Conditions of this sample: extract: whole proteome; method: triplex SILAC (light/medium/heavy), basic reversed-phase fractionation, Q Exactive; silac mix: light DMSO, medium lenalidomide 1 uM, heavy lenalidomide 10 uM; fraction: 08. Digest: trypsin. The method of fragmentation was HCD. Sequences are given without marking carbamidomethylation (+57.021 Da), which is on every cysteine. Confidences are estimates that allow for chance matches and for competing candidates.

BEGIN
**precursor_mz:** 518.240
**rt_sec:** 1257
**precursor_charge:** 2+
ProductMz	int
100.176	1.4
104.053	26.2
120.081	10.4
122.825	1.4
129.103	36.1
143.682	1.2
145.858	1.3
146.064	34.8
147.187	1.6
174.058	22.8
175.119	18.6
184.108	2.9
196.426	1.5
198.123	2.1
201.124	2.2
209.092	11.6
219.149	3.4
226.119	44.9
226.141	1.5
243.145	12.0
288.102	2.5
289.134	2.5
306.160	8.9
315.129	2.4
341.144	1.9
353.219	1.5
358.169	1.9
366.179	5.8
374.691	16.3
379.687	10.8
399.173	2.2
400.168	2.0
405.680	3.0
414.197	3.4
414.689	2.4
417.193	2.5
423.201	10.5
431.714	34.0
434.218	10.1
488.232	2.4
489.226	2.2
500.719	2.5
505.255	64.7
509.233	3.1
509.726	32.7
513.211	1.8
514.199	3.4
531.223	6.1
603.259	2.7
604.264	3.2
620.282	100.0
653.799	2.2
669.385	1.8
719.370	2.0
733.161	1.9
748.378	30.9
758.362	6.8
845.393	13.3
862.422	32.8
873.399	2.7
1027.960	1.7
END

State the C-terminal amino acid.
That is arginine (R).

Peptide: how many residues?
It has 8 residues.

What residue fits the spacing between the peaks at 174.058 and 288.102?
It works out to 114.044, which fits asparagine (N) (residue mass 114.043).

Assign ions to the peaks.
104.05 -> immonium M, 146.06 -> a1, 174.06 -> b1, 175.12 -> y1, 243.15 -> internal NK, 288.10 -> b2, 289.13 -> y2-17, 306.16 -> y2, 315.13 -> internal DAQ, 358.17 -> internal NKD, 366.18 -> y6-17^2+, 374.69 -> y6^2+, 399.17 -> b3-17, 417.19 -> y3-17, 423.20 -> y7-17^2+, 431.71 -> y7^2+, 434.22 -> y3, 488.23 -> y4-17, 505.26 -> y4, 509.23 -> precursor-18^2+, 509.73 -> precursor-17^2+, 513.21 -> b4-18, 514.20 -> b4-17, 531.22 -> b4, 603.26 -> y5-17, 620.28 -> y5, 748.38 -> y6, 845.39 -> y7-17, 862.42 -> y7

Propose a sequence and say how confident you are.
[+42.0106]-MNKDAQMR
Confidence in the match: firm, 99%
Also possible: nothing close